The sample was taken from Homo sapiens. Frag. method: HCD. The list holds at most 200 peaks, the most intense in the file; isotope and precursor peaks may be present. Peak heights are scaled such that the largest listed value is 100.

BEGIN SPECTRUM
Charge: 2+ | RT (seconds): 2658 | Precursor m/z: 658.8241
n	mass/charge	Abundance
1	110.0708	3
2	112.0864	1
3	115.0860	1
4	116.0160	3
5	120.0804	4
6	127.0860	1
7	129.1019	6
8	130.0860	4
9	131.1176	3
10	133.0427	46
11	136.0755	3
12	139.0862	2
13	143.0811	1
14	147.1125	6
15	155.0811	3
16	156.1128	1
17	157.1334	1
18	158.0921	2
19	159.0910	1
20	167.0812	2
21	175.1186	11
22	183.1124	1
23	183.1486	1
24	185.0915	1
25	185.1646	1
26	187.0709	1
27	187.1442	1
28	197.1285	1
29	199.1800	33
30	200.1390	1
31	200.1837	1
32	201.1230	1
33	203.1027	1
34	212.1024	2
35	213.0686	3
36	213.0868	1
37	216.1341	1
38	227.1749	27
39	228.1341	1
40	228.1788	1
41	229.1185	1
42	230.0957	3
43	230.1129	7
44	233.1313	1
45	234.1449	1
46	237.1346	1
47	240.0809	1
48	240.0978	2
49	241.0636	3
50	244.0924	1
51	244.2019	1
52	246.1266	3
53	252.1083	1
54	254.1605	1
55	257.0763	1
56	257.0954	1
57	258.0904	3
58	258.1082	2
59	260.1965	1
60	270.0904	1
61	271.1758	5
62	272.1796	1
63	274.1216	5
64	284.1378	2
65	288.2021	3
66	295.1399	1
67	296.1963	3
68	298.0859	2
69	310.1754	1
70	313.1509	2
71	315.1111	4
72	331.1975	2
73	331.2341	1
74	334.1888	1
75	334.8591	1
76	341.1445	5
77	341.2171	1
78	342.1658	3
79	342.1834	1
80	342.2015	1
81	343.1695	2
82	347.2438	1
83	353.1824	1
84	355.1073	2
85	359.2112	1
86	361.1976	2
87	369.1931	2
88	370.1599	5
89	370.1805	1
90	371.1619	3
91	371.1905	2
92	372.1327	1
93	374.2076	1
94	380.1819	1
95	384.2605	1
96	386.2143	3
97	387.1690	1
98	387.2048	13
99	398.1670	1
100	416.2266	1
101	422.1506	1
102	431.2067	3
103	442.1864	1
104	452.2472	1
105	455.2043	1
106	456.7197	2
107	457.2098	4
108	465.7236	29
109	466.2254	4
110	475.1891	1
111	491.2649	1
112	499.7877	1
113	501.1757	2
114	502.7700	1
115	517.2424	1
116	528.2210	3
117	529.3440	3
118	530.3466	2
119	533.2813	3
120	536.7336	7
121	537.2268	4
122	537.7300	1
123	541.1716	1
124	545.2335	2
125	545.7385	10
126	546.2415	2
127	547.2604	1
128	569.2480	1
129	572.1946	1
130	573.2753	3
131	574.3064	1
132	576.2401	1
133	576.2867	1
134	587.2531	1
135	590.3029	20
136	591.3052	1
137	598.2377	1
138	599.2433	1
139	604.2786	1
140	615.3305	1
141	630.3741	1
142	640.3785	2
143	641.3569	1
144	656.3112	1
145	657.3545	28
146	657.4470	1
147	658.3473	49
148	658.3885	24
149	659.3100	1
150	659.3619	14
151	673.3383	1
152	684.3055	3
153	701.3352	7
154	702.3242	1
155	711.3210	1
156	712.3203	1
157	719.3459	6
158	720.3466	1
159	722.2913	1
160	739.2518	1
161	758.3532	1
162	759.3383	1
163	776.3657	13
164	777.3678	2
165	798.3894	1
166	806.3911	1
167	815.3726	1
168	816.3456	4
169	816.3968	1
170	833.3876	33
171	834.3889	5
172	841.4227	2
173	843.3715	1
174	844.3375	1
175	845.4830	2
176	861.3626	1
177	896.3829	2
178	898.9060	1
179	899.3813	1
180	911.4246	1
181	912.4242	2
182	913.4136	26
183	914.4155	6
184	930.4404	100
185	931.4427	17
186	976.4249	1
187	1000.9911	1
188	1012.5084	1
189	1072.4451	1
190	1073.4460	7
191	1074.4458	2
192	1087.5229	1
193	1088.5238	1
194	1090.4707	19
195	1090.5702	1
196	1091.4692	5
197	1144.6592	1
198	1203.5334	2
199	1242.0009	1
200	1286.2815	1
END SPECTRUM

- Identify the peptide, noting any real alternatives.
  1. ILC(cam)PGGEGFRPN | 99%

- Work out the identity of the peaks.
  112.0864 [R-NH3 immonium]; 120.0804 [F immonium]; 127.0860 [int PG-CO]; 133.0427 [C(cam) immonium]; 155.0811 [int PG]; 187.0709 [int GE]; 199.1800 [a2]; 200.1837 [a2 iso1]; 212.1024 [y2-H2O]; 213.0868 [y2-NH3]; 227.1749 [b2]; 228.1788 [b2 iso1]; 230.0957 [int C(cam)P-CO]; 230.1129 [y2]; 244.0924 [int GGE]; 246.1266 [int LC(cam)-CO]; 254.1605 [int RP]; 258.0904 [int C(cam)P]; 274.1216 [int LC(cam)]; 315.1111 [int C(cam)PG]; 341.1445 [int PGGE]; 359.2112 [a3]; 361.1976 [int GFR]; 369.1931 [b3-H2O]; 372.1327 [int C(cam)PGG]; 386.2143 [y3]; 387.2048 [b3]; 398.1670 [int PGGEG]; 456.7197 [y9-H2O++]; 457.2098 [y9-NH3++]; 465.7236 [y9++]; 466.2254 [y9++ iso1]; 533.2813 [y4]; 536.7336 [y10-H2O++]; 537.2268 [y10-NH3++]; 537.7300 [y10-NH3++ iso1]; 545.2335 [int PGGEGF]; 545.7385 [y10++]; 546.2415 [y10++ iso1]; 573.2753 [y5-NH3]; 590.3029 [y5]; 591.3052 [y5 iso1]; 701.3352 [y6-H2O]; 702.3242 [y6-NH3]; 719.3459 [y6]; 720.3466 [y6 iso1]; 758.3532 [y7-H2O]; 759.3383 [y7-NH3]; 776.3657 [y7]; 777.3678 [y7 iso1]; 815.3726 [y8-H2O]; 833.3876 [y8]; 834.3889 [y8 iso1]; 912.4242 [y9-H2O]; 913.4136 [b9-H2O]; 914.4155 [b9-H2O iso1]; 930.4404 [y9]; 931.4427 [y9 iso1]; 1073.4460 [y10-NH3]; 1074.4458 [y10-NH3 iso1]; 1087.5229 [b10]; 1090.4707 [y10]; 1091.4692 [y10 iso1]
Probable second peptide in the scan: SMGGHGALIC(cam)ALK/2 at m/z 657.84, with 147.1125 [y1]; 260.1965 [y2]; 331.2341 [y3]; 491.2649 [y4]; 598.2377 [b7]; 711.3210 [b8]; 845.4830 [y8]